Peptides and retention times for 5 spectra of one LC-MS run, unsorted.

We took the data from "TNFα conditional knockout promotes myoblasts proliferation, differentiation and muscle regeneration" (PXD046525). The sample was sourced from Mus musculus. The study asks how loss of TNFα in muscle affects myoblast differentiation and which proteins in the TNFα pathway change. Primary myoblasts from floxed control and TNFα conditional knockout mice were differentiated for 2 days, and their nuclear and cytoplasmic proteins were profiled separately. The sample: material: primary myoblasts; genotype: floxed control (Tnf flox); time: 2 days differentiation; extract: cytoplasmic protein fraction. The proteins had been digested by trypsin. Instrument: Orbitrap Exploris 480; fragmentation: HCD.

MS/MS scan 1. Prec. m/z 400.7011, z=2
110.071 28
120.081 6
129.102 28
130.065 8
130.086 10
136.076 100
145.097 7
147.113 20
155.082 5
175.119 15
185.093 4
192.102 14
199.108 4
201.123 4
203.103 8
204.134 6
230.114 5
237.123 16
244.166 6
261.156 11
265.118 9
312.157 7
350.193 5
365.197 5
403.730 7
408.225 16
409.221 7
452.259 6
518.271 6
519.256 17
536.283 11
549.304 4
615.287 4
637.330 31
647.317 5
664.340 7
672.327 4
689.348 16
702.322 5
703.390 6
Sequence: YTQFGGK
Confidence: 0.99
Alternatives: -
Explained peaks:
F immonium 120.081
y1-H2O 129.102
y1-NH3 130.086
Y immonium 136.076
y1 147.113
y2 204.134
internal TQ 230.114
a2 237.123
y3 261.156
b2 265.118
y4 408.225
y5-NH3 519.256
y5 536.283
y6 637.330
RT (min): 11.5

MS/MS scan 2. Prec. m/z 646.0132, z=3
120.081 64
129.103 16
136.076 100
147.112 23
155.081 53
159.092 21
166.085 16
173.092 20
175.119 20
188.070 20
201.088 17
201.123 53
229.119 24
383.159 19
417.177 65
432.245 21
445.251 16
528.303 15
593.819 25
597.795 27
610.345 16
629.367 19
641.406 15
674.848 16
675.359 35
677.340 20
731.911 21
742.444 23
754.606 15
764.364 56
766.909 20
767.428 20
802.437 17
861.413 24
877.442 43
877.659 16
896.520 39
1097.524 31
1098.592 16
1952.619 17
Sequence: TPGIIFIPGYLSNMN(+0.98)GIK
Confidence: 0.95
Alternatives: -
Explained peaks:
F immonium 120.081
y1-H2O 129.103
Y immonium 136.076
y1 147.112
internal PG 155.081
internal LS 201.123
internal MN(+0.98)GI 417.177
y4 432.245
y11^2 597.795
b6 629.367
y6 677.340
b7 742.444
y7 764.364
y8 877.442
b9 896.520
y10 1097.524
RT (min): 87.9

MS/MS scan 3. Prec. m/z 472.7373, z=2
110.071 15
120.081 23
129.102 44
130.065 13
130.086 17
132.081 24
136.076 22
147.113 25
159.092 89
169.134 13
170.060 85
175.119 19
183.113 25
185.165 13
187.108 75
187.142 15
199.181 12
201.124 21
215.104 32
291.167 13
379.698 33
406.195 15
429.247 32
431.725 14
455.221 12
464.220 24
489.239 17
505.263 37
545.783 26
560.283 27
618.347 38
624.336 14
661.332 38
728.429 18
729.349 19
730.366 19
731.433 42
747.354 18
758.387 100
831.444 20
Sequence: WPTMGPQK
Confidence: 0.99
Alternatives: -
Explained peaks:
y1-H2O 129.102
y1-NH3 130.086
y1 147.113
W immonium 159.092
y7^2 379.698
y4 429.247
parent-NH3^2 464.220
y5 560.283
y6 661.332
y7 758.387
RT (min): 31.0

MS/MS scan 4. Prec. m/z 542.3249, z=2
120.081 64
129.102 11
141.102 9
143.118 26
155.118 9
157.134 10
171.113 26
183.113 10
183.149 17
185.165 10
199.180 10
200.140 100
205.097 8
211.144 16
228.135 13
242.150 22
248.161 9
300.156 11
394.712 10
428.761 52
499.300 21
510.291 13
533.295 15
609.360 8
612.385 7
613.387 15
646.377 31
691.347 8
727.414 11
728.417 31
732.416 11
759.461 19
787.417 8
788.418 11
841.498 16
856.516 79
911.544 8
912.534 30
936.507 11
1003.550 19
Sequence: NIPLLADVTK
Confidence: 0.99
Alternatives: -
Explained peaks:
y1-H2O 129.102
a2 200.140
b2 228.135
y2 248.161
internal LAD 300.156
y8^2 428.761
internal PLLAD 510.291
y5 533.295
internal PLLADV 609.360
y6 646.377
y7 759.461
y8 856.516
RT (min): 67.1

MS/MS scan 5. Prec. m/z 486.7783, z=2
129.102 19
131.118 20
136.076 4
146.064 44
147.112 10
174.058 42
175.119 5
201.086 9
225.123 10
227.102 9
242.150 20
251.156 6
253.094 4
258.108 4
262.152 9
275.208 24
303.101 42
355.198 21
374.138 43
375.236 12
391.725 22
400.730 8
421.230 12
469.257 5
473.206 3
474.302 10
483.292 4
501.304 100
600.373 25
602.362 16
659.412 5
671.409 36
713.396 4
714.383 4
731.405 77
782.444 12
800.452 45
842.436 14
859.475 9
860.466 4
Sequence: LQEQVLSR
Confidence: 0.99
Alternatives: -
Explained peaks:
y1 175.119
b2-NH3 225.123
b2 242.150
y2 262.152
y3 375.236
y7-H2O^2 421.230
y4 474.302
y5 602.362
y6-H2O 713.396
y6-NH3 714.383
y6 731.405
y7-NH3 842.436
RT (min): 18.6